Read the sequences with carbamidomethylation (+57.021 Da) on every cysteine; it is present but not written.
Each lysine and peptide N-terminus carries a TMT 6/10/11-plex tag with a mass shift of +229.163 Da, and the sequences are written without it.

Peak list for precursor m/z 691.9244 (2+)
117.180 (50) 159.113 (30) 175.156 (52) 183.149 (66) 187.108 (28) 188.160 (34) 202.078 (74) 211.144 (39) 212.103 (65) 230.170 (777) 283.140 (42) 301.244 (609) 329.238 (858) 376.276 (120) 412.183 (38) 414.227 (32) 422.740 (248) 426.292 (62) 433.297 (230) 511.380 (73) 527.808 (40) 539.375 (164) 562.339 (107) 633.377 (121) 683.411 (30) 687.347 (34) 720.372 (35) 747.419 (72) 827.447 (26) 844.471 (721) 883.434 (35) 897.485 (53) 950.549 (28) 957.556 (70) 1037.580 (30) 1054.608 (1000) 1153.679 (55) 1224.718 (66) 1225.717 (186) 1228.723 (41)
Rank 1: VPLPNAEGK
Est. probability: 0.99
Elemental formula: C57[13C]8H109N13[15N]2O17; Intensity explained: 88%; Backbone bonds with an ion: 8 of 8; Neutral mass: 1381.834 Da; Termini: one end was not made by the enzyme; Residues the ladder does not order: none
Peak annotations:
376.276: y(1)
433.297: y(2)
562.339: y(3)
633.377: y(4)
747.419: y(5)
844.471: y(6)
422.740: y(6) 2+
957.556: y(7)
1054.608: y(8)
527.808: y(8) 2+
329.238: b(1)
426.292: b(2)
539.375: b(3)
950.549: b(7)
827.447: y(6)-NH3
414.227: y(6)-NH3 2+
1037.580: y(8)-NH3
301.244: a(1)
511.380: a(3)
683.411: precursor-NH3 2+
183.149: int(PL-CO)
211.144: int(PL)
212.103: int(PN)
283.140: int(PNA)
412.183: int(PNAE)
230.170: cleaved tag

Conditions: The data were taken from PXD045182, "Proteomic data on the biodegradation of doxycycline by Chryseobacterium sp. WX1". The biological material was derived from Chryseobacterium sp. P567. Protease for the digest: trypsin. Note that the data were acquired on Orbitrap Exploris 480 with HCD fragmentation.